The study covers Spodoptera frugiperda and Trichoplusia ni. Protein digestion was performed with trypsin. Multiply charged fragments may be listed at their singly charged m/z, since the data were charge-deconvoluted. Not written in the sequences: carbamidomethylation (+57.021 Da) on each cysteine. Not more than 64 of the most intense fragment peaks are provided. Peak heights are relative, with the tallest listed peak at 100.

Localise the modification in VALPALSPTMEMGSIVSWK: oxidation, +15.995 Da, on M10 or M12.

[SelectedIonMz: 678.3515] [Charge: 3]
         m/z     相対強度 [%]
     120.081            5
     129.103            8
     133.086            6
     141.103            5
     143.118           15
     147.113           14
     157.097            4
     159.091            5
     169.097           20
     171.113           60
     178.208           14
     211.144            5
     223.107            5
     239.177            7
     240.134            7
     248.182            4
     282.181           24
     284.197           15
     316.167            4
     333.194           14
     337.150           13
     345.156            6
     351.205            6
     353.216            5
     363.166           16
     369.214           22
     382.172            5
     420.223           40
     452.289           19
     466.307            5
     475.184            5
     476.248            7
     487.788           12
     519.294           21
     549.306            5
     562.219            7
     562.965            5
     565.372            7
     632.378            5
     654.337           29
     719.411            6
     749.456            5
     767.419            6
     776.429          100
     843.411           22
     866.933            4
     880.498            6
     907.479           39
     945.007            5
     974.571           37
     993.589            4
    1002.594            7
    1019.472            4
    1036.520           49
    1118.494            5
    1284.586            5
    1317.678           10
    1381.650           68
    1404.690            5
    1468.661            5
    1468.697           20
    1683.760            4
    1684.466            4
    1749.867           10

Judged by y8 at 907.479 and y9 at 1036.520, the fit is to M10 and not to M12. The location is M10: VALPALSPTM[Oxidation]EMGSIVSWK.

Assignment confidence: firm
Fragment annotation:
y7: 776.429
y12: 1381.650
b2: 171.113
y9: 1036.520
y3: 420.223
y8: 907.479
int. ALP: 282.181
int. PALS: 369.214
y4: 519.294
int. PA: 169.097
y13: 1468.697
b5: 452.289
b3: 284.197
a2: 143.118
y1: 147.113
y2: 333.194
y16: 1749.867
y1-H2O: 129.103
b6: 565.372
y6-H2O 2+: 351.205
y6: 719.411
b8: 749.456
y13-CH4SO: 1404.690
int. LP: 211.144
imm. W: 159.091
int. PTM[Oxidation]E: 475.184
y11: 1284.586
int. PA-CO: 141.103
y5: 632.378
int. ALPA: 353.216
y2-NH3: 316.167